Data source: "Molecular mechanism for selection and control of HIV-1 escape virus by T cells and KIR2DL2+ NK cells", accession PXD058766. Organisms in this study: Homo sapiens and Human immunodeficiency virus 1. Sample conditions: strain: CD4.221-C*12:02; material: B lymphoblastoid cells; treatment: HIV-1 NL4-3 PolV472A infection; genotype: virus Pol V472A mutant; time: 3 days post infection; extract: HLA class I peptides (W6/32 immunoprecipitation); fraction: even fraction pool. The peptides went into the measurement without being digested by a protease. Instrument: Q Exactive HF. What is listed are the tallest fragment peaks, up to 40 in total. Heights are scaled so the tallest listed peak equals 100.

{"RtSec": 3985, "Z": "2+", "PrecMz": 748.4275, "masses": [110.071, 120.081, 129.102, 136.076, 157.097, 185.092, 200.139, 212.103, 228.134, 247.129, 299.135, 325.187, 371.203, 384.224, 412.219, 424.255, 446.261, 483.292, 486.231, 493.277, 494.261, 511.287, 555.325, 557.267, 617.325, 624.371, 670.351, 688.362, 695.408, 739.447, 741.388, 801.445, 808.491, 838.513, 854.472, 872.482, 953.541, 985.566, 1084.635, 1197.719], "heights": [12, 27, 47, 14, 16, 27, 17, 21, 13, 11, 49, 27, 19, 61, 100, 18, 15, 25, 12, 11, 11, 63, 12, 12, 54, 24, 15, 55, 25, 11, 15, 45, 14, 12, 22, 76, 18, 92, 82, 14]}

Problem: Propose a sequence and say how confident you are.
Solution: SPNIVIALAGNKADL
Assignment confidence: very strong
Competing matches: none close

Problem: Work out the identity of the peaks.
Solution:
412.219: b4
985.566: y10
1084.635: y11
872.482: y9
511.287: b5
384.224: a4
688.362: y7
617.325: y6
299.135: b3
801.445: y8
185.092: b2
325.187: int PNI
695.408: b7
483.292: a5
624.371: b6
854.472: y9-H2O
212.103: int PN
371.203: int AGNK
424.255: int PNIV
200.139: int KA
157.097: a2
446.261: y4
670.351: y7-H2O
1197.719: y12
808.491: b8
228.134: int NI
493.277: b5-H2O
247.129: y2
494.261: b5-NH3

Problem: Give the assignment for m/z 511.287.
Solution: At m/z 511.287 the ion is b5, which denotes the first 5 residues (SPNIV), charge 1+.